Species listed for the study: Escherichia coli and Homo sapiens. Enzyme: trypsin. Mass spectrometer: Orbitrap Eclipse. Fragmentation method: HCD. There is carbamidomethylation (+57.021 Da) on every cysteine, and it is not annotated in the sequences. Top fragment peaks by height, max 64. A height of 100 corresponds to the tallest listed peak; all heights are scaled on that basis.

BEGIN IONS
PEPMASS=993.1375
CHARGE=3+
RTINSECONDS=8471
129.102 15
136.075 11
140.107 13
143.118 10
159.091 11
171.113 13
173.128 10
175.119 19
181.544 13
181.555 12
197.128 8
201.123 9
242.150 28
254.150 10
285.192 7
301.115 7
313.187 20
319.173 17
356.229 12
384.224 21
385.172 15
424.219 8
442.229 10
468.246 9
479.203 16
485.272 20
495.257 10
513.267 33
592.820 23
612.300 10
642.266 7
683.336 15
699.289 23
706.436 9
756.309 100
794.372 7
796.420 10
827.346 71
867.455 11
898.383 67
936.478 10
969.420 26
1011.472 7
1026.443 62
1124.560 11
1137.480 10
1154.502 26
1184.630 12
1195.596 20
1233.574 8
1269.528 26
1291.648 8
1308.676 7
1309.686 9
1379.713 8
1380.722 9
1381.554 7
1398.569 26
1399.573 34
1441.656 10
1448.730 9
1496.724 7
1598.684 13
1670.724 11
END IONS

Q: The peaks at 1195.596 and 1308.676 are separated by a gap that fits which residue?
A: A residue mass of 113.084, that of leucine or isoleucine (L/I), matches the observed gap of 113.080.

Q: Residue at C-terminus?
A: Arginine (R)

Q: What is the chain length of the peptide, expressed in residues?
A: Residues: 32.

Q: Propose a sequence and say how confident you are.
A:
1. GLAAAEPTAN[Deamidated]GGLALASIEDQGAAAGGYCGSR (90%)

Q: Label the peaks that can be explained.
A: 136.075 (immonium Y); 143.118 (a2); 171.113 (b2); 173.128 (internal-SI-28); 175.119 (y1); 201.123 (internal-SI); 242.150 (b3); 285.192 (a4); 301.115 (internal-DQG); 313.187 (b4); 319.173 (y3); 356.229 (a5); 384.224 (b5); 385.172 (internal-PTAN[Deamidated]); 479.203 (y4); 485.272 (a6); 495.257 (b6-18); 513.267 (b6); 642.266 (y5); 699.289 (y6); 756.309 (y7); 827.346 (y8); 898.383 (y9); 969.420 (y10); 1011.472 (b12); 1026.443 (y11); 1124.560 (b13); 1137.480 (y12-17); 1154.502 (y12); 1195.596 (b14); 1269.528 (y13); 1291.648 (b15-17); 1308.676 (b15); 1309.686 (b15 13C); 1379.713 (b16); 1380.722 (b16 13C); 1381.554 (y14-17); 1398.569 (y14); 1399.573 (y14 13C); 1448.730 (b17-18); 1598.684 (y16)